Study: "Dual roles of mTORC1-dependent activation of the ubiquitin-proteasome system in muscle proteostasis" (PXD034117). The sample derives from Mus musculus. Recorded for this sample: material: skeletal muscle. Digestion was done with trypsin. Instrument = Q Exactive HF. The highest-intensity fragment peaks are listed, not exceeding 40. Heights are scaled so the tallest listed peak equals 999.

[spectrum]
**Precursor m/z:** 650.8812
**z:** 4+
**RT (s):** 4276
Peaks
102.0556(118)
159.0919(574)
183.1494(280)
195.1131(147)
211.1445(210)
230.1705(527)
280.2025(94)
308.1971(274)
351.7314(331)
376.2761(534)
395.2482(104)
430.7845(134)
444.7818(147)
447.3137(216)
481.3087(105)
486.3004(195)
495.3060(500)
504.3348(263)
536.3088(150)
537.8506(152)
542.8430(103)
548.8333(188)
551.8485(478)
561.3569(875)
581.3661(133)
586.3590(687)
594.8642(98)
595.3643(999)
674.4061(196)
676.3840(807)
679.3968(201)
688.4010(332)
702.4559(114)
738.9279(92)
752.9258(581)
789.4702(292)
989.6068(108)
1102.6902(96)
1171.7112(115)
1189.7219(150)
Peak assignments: 376.2761 (y1), 447.3137 (y2), 504.3348 (y3), 561.3569 (y4), 676.3840 (y5), 789.4702 (y6), 548.8333 (y9^2), 702.4559 (b2), 351.7314 (b2^2), 395.2482 (b3^2), 444.7818 (b4^2), 989.6068 (b5), 495.3060 (b5^2), 1102.6902 (b6), 551.8485 (b6^2), 1189.7219 (b7), 595.3643 (b7^2), 688.4010 (b8^2), 752.9258 (b9^2), 486.3004 (b5-18^2), 542.8430 (b6-18^2), 1171.7112 (b7-18), 586.3590 (b7-18^2), 679.3968 (b8-18^2), 183.1494 (int(PL-28)), 195.1131 (int(PP)), 211.1445 (int(PL)), 308.1971 (int(PPL)), 536.3088 (int(PPLID)), 102.0556 (imm(E)), 159.0919 (imm(W)), 230.1705 (whole tag)
Peptide call: [TMT6plex]-K[TMT6plex]DSVTLSWEPPLIDGGAK[TMT6plex]
ID confidence: 99%
Calculated mass: 2599.4830 Da
Precursor error: +4.9 ppm
Backbone bonds with an ion: 14 of 17
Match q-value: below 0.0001
Taxon: Mus musculus